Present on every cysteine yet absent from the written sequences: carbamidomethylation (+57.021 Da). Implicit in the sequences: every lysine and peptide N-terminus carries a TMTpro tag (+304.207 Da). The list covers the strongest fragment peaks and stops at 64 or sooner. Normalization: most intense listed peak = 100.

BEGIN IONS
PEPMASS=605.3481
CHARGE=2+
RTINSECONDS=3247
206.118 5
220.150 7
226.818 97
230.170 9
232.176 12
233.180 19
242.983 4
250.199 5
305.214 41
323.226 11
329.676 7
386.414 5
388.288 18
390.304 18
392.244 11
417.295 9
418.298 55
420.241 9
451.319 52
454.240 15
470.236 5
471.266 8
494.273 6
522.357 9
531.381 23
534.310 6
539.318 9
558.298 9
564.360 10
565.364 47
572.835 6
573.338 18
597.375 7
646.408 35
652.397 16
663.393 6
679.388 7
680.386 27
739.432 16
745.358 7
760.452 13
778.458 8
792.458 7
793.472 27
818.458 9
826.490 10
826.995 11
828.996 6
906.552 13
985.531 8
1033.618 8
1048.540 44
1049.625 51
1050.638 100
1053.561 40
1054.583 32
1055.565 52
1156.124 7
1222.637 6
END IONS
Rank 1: SFLSPAQR
Probability correct: 90%
Molecular formula: C48[13C]7H89N13[15N]2O15
Error: -1.8 ppm
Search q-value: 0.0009
From protein: Motility protein A (motA, Q6MIX4)
Position in protein: 271-278
Stretches of unproven order: P5-R8
Interpreted peaks:
whole tag 305.214
b4 739.432
b3 652.397
y4-NH3 454.240
b1 392.244
y5 558.298
y7 818.458
b2 539.318
y4 471.266

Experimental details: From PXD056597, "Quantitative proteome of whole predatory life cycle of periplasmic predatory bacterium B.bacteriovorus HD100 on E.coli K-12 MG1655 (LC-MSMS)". The analysed material came from Bdellovibrio bacteriovorus HD100. Conditions of this sample: strain: HD100 and K-12 MG1655; material: cell pellet; genotype: wild type; medium: Ca/HEPES buffer. The enzyme used for digestion was trypsin. Run on Orbitrap Fusion Lumos.